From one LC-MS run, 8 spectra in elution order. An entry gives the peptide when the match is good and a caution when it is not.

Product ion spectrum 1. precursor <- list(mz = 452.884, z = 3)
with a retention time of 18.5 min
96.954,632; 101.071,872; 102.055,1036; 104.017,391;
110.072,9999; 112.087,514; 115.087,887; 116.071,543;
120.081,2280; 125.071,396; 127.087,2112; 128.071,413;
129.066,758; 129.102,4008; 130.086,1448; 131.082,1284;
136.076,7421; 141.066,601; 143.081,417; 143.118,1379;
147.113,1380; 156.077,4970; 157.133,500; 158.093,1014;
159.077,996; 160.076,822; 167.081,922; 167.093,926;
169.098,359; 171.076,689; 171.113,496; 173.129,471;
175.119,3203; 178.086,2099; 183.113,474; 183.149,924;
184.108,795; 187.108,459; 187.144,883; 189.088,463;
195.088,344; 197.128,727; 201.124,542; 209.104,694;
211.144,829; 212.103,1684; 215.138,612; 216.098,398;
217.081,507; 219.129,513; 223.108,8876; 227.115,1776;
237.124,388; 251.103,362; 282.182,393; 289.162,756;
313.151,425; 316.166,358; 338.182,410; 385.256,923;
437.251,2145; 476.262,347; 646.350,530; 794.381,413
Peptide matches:
1. SYPNTYGHPLAH (confidence 0.70)
2. anything else (confidence 0.30)
Fragment assignments:
96.954,632 none; 101.071,872 none; 102.055,1036 none; 104.017,391 none;
110.072,9999 imm(H); 112.087,514 none; 115.087,887 none; 116.071,543 none;
120.081,2280 none; 125.071,396 none; 127.087,2112 none; 128.071,413 none;
129.066,758 none; 129.102,4008 none; 130.086,1448 none; 131.082,1284 none;
136.076,7421 imm(Y); 141.066,601 none; 143.081,417 none; 143.118,1379 none;
147.113,1380 none; 156.077,4970 y1; 157.133,500 none; 158.093,1014 none;
159.077,996 none; 160.076,822 none; 167.081,922 none; 167.093,926 internal-GH-CO;
169.098,359 none; 171.076,689 none; 171.113,496 none; 173.129,471 none;
175.119,3203 none; 178.086,2099 none; 183.113,474 none; 183.149,924 internal-PL-CO;
184.108,795 internal-PN-CO; 187.108,459 none; 187.144,883 none; 189.088,463 none;
195.088,344 internal-GH; 197.128,727 none; 201.124,542 none; 209.104,694 y2-H2O;
211.144,829 internal-PL; 212.103,1684 internal-PN; 215.138,612 none; 216.098,398 internal-NT;
217.081,507 none; 219.129,513 y4++; 223.108,8876 a2; 227.115,1776 y2;
237.124,388 none; 251.103,362 b2; 282.182,393 internal-PLA; 289.162,756 none;
313.151,425 internal-PNT; 316.166,358 y6++; 338.182,410 none; 385.256,923 none;
437.251,2145 y4; 476.262,347 none; 646.350,530 none; 794.381,413 none

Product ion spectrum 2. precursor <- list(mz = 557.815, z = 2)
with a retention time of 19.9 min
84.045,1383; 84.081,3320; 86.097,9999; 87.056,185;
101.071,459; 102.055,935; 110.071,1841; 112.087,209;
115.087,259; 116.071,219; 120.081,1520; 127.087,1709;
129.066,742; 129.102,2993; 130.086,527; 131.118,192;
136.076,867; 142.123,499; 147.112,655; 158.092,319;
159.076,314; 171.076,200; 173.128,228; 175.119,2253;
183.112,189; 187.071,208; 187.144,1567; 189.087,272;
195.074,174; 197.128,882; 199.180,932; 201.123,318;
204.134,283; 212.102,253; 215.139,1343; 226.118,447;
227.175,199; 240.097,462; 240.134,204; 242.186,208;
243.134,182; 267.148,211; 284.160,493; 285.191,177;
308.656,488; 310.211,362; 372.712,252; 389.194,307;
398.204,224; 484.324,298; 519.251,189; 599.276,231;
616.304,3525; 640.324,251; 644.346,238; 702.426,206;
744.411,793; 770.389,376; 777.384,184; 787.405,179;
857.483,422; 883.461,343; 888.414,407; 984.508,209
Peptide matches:
1. ITIK(carb)PQTDR (confidence 0.90)
Elemental formula: C47H83N15O16
Matched intensity: 49%
Bond coverage: 5 of 8
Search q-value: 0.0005
Fragment assignments:
84.045,1383 imm(Q-NH3); 84.081,3320 none; 86.097,9999 imm(L/I); 87.056,185 none;
101.071,459 imm(Q); 102.055,935 none; 110.071,1841 none; 112.087,209 imm(R-NH3);
115.087,259 none; 116.071,219 none; 120.081,1520 none; 127.087,1709 none;
129.066,742 none; 129.102,2993 none; 130.086,527 none; 131.118,192 none;
136.076,867 none; 142.123,499 none; 147.112,655 none; 158.092,319 y1-NH3;
159.076,314 none; 171.076,200 none; 173.128,228 none; 175.119,2253 y1;
183.112,189 none; 187.071,208 none; 187.144,1567 a2; 189.087,272 none;
195.074,174 none; 197.128,882 b2-H2O; 199.180,932 none; 201.123,318 none;
204.134,283 none; 212.102,253 none; 215.139,1343 b2; 226.118,447 internal-PQ;
227.175,199 none; 240.097,462 none; 240.134,204 none; 242.186,208 none;
243.134,182 none; 267.148,211 none; 284.160,493 none; 285.191,177 internal-IK(carb);
308.656,488 y5++; 310.211,362 b3-H2O; 372.712,252 none; 389.194,307 none;
398.204,224 none; 484.324,298 none; 519.251,189 y4; 599.276,231 y5-NH3;
616.304,3525 y5; 640.324,251 none; 644.346,238 none; 702.426,206 none;
744.411,793 none; 770.389,376 none; 777.384,184 none; 787.405,179 y6;
857.483,422 none; 883.461,343 y7-NH3; 888.414,407 none; 984.508,209 y8-NH3

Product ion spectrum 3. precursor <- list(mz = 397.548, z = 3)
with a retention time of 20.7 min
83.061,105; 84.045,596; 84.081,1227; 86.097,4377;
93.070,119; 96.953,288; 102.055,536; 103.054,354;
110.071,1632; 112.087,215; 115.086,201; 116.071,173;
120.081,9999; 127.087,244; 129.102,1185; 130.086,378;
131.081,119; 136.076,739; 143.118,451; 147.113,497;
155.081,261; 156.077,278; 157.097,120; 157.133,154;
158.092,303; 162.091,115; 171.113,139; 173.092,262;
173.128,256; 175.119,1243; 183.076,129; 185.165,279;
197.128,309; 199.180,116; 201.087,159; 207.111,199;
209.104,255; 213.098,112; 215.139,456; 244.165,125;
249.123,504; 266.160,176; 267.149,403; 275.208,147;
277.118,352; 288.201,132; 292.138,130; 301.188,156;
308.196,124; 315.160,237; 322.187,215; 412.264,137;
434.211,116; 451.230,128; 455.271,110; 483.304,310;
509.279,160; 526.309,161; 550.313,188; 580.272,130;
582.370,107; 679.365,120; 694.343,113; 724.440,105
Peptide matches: unknown

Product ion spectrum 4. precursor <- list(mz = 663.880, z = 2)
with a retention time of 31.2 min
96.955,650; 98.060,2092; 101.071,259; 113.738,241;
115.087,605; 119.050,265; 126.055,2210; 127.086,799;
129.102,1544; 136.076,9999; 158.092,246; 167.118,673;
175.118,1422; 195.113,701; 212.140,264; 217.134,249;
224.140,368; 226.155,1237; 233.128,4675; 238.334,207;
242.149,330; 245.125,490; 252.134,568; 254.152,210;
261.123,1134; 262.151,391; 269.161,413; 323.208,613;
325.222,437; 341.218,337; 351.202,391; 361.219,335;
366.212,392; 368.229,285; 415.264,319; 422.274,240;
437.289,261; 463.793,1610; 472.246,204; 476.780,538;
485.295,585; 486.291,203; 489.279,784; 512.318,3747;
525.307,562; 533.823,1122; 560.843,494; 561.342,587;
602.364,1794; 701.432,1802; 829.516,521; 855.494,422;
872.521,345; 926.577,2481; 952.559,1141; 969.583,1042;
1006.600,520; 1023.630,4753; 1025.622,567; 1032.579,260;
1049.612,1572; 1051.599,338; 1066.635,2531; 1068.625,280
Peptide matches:
1. (carb)-YPPPKVIQVSR (confidence 0.55)
2. YPPPK(carb)VIQVSR (confidence 0.30)
3. anything else (confidence 0.15)
Fragment assignments (top candidate):
96.955,650 none; 98.060,2092 none; 101.071,259 imm(Q); 113.738,241 none;
115.087,605 none; 119.050,265 none; 126.055,2210 none; 127.086,799 none;
129.102,1544 none; 136.076,9999 imm(Y); 158.092,246 y1-NH3; 167.118,673 internal-PP-CO;
175.118,1422 y1; 195.113,701 internal-PP; 212.140,264 none; 217.134,249 none;
224.140,368 none; 226.155,1237 internal-PK; 233.128,4675 none; 238.334,207 none;
242.149,330 internal-IQ; 245.125,490 y2-NH3; 252.134,568 none; 254.152,210 none;
261.123,1134 none; 262.151,391 y2; 269.161,413 none; 323.208,613 internal-PPK;
325.222,437 internal-PKV; 341.218,337 internal-VIQ; 351.202,391 none; 361.219,335 y3;
366.212,392 none; 368.229,285 none; 415.264,319 y7++; 422.274,240 internal-PPKV;
437.289,261 none; 463.793,1610 y8++; 472.246,204 y4-NH3; 476.780,538 none;
485.295,585 none; 486.291,203 none; 489.279,784 y4; 512.318,3747 y9++;
525.307,562 none; 533.823,1122 none; 560.843,494 y10++; 561.342,587 y10++ isotope;
602.364,1794 y5; 701.432,1802 y6; 829.516,521 y7; 855.494,422 none;
872.521,345 none; 926.577,2481 y8; 952.559,1141 none; 969.583,1042 none;
1006.600,520 y9-NH3; 1023.630,4753 y9; 1025.622,567 none; 1032.579,260 none;
1049.612,1572 none; 1051.599,338 none; 1066.635,2531 none; 1068.625,280 none

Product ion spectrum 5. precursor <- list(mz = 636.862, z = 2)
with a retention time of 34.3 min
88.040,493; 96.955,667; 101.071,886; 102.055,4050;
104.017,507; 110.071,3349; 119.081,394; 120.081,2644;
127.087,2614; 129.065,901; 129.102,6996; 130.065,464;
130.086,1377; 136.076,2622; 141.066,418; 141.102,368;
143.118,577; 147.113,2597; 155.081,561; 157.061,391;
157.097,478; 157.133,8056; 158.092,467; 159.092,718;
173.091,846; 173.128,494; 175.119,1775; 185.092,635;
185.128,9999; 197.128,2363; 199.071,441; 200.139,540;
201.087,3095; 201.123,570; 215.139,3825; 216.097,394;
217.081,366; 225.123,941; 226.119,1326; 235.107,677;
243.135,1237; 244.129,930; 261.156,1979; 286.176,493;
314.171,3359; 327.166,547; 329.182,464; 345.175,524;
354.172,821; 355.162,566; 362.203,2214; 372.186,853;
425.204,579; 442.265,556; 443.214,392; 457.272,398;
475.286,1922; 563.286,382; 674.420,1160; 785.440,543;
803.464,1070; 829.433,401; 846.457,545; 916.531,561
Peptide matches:
1. (carb)-LAEIEAKLTNK (confidence 0.25)
2. LAEIEAK(carb)LTNK (confidence 0.15)
3. anything else (confidence 0.60)
Fragment assignments (top candidate):
88.040,493 none; 96.955,667 none; 101.071,886 none; 102.055,4050 imm(E);
104.017,507 none; 110.071,3349 none; 119.081,394 none; 120.081,2644 none;
127.087,2614 none; 129.065,901 none; 129.102,6996 a1; 130.065,464 none;
130.086,1377 y1-NH3; 136.076,2622 none; 141.066,418 none; 141.102,368 none;
143.118,577 none; 147.113,2597 y1; 155.081,561 none; 157.061,391 none;
157.097,478 b1; 157.133,8056 none; 158.092,467 none; 159.092,718 none;
173.091,846 none; 173.128,494 none; 175.119,1775 none; 185.092,635 none;
185.128,9999 none; 197.128,2363 none; 199.071,441 none; 200.139,540 a2;
201.087,3095 none; 201.123,570 none; 215.139,3825 none; 216.097,394 none;
217.081,366 none; 225.123,941 none; 226.119,1326 none; 235.107,677 none;
243.135,1237 none; 244.129,930 y2-NH3; 261.156,1979 y2; 286.176,493 none;
314.171,3359 internal-AEI; 327.166,547 none; 329.182,464 a3; 345.175,524 y3-NH3;
354.172,821 none; 355.162,566 none; 362.203,2214 y3; 372.186,853 none;
425.204,579 none; 442.265,556 internal-IEAK; 443.214,392 internal-AEIE; 457.272,398 y4-H2O;
475.286,1922 y4; 563.286,382 none; 674.420,1160 y6; 785.440,543 none;
803.464,1070 y7; 829.433,401 none; 846.457,545 none; 916.531,561 none

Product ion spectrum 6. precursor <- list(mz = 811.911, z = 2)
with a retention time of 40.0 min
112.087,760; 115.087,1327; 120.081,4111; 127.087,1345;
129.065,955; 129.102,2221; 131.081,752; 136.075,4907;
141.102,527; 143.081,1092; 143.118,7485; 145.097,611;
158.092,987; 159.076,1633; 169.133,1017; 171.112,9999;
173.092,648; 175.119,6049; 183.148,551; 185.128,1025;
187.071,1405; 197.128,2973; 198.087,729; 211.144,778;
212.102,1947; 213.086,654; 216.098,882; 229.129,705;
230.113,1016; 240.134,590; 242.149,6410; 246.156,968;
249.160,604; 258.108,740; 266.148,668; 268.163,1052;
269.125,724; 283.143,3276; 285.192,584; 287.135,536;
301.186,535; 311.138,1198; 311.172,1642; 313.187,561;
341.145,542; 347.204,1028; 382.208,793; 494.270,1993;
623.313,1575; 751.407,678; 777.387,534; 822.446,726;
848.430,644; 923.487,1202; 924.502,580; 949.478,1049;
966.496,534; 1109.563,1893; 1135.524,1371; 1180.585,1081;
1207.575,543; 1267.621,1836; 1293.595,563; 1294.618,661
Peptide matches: no peptide assigned

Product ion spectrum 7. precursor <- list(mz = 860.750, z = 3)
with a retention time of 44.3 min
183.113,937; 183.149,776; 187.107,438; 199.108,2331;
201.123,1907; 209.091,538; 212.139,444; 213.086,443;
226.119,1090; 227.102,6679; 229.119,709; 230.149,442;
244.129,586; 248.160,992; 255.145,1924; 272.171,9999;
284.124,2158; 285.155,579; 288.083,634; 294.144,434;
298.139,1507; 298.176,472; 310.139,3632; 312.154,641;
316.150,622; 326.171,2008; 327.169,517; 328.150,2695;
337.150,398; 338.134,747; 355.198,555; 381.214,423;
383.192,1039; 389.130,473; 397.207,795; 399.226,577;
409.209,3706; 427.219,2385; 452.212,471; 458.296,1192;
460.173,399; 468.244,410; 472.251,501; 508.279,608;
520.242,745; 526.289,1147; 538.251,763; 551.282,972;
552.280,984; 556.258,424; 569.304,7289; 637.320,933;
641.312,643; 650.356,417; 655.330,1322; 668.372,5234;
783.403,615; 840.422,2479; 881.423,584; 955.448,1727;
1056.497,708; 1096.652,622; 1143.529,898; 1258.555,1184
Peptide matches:
1. AAPETVVEPEVTVDSTN(deam)GDVPAEPR (confidence 0.90)
Elemental formula: C109H174N28O44
Matched intensity: 63%
Bond coverage: 9 of 24
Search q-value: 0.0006
Fragment assignments:
183.113,937 internal-TV-H2O; 183.149,776 none; 187.107,438 none; 199.108,2331 internal-PE-CO;
201.123,1907 internal-TV; 209.091,538 internal-PE-H2O; 212.139,444 a3; 213.086,443 none;
226.119,1090 none; 227.102,6679 internal-PE; 229.119,709 internal-VE; 230.149,442 none;
244.129,586 none; 248.160,992 none; 255.145,1924 y2-NH3; 272.171,9999 y2;
284.124,2158 none; 285.155,579 y5++; 288.083,634 internal-N(deam)GD; 294.144,434 none;
298.139,1507 internal-APE; 298.176,472 none; 310.139,3632 internal-PET-H2O; 312.154,641 internal-DVP;
316.150,622 internal-TVD; 326.171,2008 internal-VEP; 327.169,517 none; 328.150,2695 internal-PET;
337.150,398 none; 338.134,747 none; 355.198,555 none; 381.214,423 none;
383.192,1039 internal-DVPA; 389.130,473 internal-TN(deam)GD; 397.207,795 internal-VPAE; 399.226,577 none;
409.209,3706 none; 427.219,2385 internal-PETV; 452.212,471 b5-H2O; 458.296,1192 none;
460.173,399 none; 468.244,410 none; 472.251,501 y4; 508.279,608 none;
520.242,745 y10-NH3++; 526.289,1147 internal-PETVV; 538.251,763 none; 551.282,972 b6-H2O;
552.280,984 y5-NH3; 556.258,424 none; 569.304,7289 none; 637.320,933 none;
641.312,643 internal-PEVTVD; 650.356,417 b7-H2O; 655.330,1322 internal-PETVVE; 668.372,5234 none;
783.403,615 y7; 840.422,2479 y8; 881.423,584 none; 955.448,1727 y9;
1056.497,708 y10; 1096.652,622 none; 1143.529,898 y11; 1258.555,1184 y12

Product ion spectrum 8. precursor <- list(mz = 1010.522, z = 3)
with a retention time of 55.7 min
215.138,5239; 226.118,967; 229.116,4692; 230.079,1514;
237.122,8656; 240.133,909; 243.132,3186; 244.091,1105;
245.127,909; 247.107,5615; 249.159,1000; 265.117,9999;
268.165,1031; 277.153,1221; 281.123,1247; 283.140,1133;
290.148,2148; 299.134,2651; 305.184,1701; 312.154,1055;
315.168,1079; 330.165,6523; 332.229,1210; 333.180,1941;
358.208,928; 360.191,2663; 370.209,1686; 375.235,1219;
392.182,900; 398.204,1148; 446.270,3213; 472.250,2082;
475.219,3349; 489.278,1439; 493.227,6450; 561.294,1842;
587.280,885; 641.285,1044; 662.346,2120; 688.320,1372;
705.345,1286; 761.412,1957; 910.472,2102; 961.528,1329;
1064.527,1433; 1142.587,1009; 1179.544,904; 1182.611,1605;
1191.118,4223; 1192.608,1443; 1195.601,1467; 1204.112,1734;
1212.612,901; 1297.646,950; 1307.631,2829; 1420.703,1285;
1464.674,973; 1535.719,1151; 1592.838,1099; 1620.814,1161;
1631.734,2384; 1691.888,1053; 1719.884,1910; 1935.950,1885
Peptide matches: no peptide assigned

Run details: Digestion was done with trypsin. MS2 fragmentation method: HCD.